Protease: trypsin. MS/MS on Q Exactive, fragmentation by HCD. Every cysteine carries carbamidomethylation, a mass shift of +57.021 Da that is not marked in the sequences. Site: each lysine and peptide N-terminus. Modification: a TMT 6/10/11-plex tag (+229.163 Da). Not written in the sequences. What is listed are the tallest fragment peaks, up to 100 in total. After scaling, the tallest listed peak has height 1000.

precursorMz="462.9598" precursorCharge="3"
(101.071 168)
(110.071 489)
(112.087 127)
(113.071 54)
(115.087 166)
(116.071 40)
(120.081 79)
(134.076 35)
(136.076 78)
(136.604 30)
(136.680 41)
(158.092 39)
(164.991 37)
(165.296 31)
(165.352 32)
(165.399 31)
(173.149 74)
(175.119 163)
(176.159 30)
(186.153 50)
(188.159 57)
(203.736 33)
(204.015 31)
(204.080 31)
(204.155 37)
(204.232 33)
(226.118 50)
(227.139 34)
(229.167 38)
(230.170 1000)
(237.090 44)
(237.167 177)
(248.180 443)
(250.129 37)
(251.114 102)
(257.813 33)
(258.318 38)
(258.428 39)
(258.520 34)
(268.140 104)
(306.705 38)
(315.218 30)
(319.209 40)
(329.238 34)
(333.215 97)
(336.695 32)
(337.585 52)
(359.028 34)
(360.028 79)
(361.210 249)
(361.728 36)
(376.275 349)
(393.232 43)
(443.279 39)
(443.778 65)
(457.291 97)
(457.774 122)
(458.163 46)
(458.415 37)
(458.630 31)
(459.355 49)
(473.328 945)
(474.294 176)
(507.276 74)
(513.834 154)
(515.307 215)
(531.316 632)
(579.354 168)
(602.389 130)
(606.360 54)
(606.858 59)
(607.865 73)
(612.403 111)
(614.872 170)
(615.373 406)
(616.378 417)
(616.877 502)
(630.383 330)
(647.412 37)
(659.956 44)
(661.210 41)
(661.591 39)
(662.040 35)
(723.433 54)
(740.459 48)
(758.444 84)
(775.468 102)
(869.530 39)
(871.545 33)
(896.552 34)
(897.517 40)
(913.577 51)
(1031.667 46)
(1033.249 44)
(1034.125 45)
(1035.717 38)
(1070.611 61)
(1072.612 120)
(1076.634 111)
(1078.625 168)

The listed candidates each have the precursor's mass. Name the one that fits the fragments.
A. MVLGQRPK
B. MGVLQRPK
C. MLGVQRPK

(C)
Number of matched b and y ions: 9 for A, 9 for B and 13 for C.

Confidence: very strong, 99%
Identified fragments: imm. Q 101.071, imm. R-NH3 112.087, intact tag 230.170, y2++ 237.167, y3-NH3++ 306.705, y3++ 315.218, a1+ 333.215, b1+ 361.210, y1+ 376.275, y6++ 457.291, b6++ 457.774, y2+ 473.328, b2+ 474.294, y7++ 513.834, b3+ 531.316, a4+ 602.389, y3-NH3+ 612.403, b4+ 630.383, y4-NH3+ 740.459, b5+ 758.444, y6-NH3+ 896.552, b6-NH3+ 897.517, y6+ 913.577